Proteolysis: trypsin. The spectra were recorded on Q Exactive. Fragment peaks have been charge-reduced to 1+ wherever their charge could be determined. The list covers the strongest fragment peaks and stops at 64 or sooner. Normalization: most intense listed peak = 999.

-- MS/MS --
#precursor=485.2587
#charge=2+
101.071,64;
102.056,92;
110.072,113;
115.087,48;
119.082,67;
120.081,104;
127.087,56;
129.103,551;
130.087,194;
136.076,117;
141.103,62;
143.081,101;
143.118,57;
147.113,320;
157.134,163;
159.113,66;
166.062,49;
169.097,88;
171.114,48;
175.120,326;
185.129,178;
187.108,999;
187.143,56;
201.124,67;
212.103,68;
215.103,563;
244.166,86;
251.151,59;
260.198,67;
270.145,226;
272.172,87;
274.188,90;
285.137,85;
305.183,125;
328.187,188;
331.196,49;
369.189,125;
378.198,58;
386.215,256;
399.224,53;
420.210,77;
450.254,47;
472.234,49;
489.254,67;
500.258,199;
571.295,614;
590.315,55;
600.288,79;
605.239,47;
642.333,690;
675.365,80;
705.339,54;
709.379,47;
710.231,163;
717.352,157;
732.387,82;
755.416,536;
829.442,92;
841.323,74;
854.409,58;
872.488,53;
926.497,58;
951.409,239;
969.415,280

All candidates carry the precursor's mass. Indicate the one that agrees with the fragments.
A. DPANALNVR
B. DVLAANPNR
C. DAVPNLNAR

(B)
Count the b and y ions that match: 2 for A, 9 for B and 1 for C.

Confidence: almost certain, 99%
Assigned peaks: 187.108 -> a2; 642.333 -> y6; 571.295 -> y5; 215.103 -> b2; 755.416 -> y7; 175.120 -> y1; 386.215 -> y3; 500.258 -> y4; 328.187 -> b3; 185.129 -> LA internal; 157.134 -> LA-CO internal; 369.189 -> y3-NH3; 143.081 -> AA internal; 212.103 -> NP internal; 399.224 -> b4; 115.087 -> AA-CO internal